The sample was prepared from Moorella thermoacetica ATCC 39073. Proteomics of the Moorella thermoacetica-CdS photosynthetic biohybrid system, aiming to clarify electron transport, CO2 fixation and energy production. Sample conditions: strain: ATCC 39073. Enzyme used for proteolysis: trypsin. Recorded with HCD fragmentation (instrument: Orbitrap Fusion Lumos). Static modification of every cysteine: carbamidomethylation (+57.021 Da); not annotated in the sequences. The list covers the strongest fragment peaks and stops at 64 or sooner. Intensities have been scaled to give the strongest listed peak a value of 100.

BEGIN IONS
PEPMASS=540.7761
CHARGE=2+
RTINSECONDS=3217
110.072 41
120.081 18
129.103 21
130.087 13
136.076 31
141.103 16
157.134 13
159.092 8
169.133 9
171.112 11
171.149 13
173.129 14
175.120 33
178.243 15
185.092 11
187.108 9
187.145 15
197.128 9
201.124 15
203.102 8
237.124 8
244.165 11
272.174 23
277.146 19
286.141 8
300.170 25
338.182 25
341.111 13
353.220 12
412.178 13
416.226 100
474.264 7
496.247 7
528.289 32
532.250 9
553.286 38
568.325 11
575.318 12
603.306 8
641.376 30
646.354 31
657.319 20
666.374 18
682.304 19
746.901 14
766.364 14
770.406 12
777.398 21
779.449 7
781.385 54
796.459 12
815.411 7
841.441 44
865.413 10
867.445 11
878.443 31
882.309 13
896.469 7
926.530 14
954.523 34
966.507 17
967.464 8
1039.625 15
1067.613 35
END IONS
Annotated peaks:
175.12	y1
338.18	y2
781.39	y7
967.46	y8
300.17	b2
272.17	a2
136.08	imm. Y
159.09	imm. W
Suggested sequence: LWVASADYR (prob. 99%)
Explained intensity: 17%; Observed mass: 1079.538 Da
Another precursor seems to contribute: RLEEELALLHPSGR/3 at m/z 540.63, with y4 416.23, y5 553.29, b5 657.32, b6 770.41, y7 779.45, b7 841.44, b8 954.52, b9 1067.61